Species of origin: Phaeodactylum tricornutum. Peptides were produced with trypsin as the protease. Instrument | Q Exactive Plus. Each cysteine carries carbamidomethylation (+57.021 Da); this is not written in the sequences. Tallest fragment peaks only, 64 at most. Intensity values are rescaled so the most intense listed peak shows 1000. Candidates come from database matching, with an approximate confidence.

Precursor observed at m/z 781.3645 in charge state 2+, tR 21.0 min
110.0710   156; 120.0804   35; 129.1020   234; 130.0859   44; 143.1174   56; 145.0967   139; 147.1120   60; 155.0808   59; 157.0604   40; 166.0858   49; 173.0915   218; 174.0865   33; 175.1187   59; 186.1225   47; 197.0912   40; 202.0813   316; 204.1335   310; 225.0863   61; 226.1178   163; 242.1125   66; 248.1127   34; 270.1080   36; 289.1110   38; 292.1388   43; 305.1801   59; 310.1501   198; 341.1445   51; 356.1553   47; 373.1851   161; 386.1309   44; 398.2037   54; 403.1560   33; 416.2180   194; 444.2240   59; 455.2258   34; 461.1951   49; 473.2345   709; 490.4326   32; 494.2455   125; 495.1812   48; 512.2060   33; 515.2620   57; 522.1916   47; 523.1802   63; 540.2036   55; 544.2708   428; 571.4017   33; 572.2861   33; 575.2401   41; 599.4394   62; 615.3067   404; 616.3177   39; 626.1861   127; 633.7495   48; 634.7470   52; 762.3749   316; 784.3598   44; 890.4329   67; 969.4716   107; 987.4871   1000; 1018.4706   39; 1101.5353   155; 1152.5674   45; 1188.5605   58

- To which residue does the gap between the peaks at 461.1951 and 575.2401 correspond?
  With a residue mass of 114.0429, asparagine (N) matches the gap of 114.0450.

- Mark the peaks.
  147.1120 y1; 204.1335 y2; 473.2345 y5; 544.2708 y6; 615.3067 y7; 762.3749 y8; 890.4329 y9; 987.4871 y10; 494.2455 y10 2+; 1101.5353 y11; 1188.5605 y12; 173.0915 b2; 461.1951 b5; 575.2401 b6; 129.1020 y1-H2O; 130.0859 y1-NH3; 186.1225 y2-H2O; 398.2037 y4-H2O; 455.2258 y5-H2O; 969.4716 y10-H2O; 155.0808 b2-H2O; 242.1125 b3-H2O; 356.1553 b4-H2O; 145.0967 a2; 174.0865 SN-CO internal; 202.0813 SN internal; 226.1178 PQ internal; 270.1080 GPD internal; 289.1110 SNS internal; 341.1445 AGPD internal; 373.1851 PQF internal; 403.1560 SNSN internal; 444.2240 PQFA internal; 515.2620 PQFAA internal; 120.0804 Imm-F

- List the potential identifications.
  ATSNSNPQFAAGPDGK (very strong)

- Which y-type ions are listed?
  y1, y2, y5, y6, y7, y8, y9, y10, y11 and y12.